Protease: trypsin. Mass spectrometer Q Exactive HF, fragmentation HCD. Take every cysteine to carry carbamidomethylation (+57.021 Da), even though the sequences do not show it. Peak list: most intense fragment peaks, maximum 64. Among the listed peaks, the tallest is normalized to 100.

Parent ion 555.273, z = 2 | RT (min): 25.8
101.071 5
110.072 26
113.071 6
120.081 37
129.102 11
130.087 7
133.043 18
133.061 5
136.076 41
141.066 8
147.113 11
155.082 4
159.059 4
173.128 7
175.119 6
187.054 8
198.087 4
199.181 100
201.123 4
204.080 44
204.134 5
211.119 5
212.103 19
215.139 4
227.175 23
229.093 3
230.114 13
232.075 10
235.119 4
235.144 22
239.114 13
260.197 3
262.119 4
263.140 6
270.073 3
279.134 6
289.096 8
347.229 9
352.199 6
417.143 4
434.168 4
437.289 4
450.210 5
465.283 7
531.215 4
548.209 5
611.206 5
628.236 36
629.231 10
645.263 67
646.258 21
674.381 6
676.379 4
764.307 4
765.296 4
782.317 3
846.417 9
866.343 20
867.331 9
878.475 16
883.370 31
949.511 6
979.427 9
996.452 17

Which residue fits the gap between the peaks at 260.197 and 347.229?
The interval measures 87.032 and matches serine (S), residue mass 87.032.

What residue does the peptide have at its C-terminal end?
The residue is lysine (K).

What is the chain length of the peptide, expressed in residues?
The peptide is 10 residues long.

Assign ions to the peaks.
y1 +K 147.11, y2 +L 260.20, y3 +S 347.23, y6 +NNV 674.38, y8 +GF 878.48, y9 +A 949.51, b2 +CA 232.08, b3 +G 289.10, y1-H2O 129.10, y1-NH3 130.09, a1 133.04, a2 204.08, Imm-F 120.08

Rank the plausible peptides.
* CAGFNNVSLK | very high

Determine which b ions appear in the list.
b2 and b3.

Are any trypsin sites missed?
There are none.

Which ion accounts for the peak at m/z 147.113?
m/z 147.113, ion y1, the last residue (K), charge 1+.